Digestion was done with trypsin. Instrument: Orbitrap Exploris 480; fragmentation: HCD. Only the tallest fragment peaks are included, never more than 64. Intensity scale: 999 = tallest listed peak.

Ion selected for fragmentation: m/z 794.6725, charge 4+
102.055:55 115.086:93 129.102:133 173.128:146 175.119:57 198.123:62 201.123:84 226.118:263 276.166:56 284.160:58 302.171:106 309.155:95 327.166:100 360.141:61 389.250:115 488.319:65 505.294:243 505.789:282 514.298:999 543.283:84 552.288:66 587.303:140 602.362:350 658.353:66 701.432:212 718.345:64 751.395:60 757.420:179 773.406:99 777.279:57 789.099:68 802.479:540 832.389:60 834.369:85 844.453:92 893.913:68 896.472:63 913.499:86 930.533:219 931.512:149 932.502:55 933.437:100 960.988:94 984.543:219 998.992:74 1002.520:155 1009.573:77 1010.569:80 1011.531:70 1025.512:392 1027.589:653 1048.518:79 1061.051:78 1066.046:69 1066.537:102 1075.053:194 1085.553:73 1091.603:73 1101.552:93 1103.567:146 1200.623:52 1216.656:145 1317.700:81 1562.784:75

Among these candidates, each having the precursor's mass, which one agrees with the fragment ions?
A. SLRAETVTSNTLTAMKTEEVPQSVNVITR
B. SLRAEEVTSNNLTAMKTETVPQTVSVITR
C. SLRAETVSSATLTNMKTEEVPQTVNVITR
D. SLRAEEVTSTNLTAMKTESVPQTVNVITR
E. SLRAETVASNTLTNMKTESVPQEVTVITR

Answer: C
Counting the matched b and y ions gives 10 for A, 6 for B, 24 for C, 13 for D and 7 for E.

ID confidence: 0.99
Peak identities:
* 102.055 = E immonium
* 173.128 = a2
* 175.119 = y1
* 198.123 = internal PQ-CO
* 201.123 = b2
* 226.118 = internal PQ
* 276.166 = y2
* 309.155 = internal PQT-H2O
* 327.166 = internal PQT
* 360.141 = internal TEE
* 389.250 = y3
* 488.319 = y4
* 505.294 = y9-H2O++
* 505.789 = y9-NH3++
* 514.298 = y9++
* 543.283 = b11-H2O++
* 552.288 = b11++
* 602.362 = y5
* 658.353 = b6
* 701.432 = y6
* 757.420 = b7
* 802.479 = y7
* 844.453 = b8
* 896.472 = b17++
* 930.533 = y8
* 960.988 = b18++
* 1002.520 = b10
* 1009.573 = y9-H2O
* 1010.569 = y9-NH3
* 1025.512 = b19++
* 1027.589 = y9
* 1066.046 = b20-H2O++
* 1066.537 = b20-NH3++
* 1075.053 = b20++
* 1085.553 = b11-H2O
* 1103.567 = b11
* 1216.656 = b12
* 1317.700 = b13
* 1562.784 = b15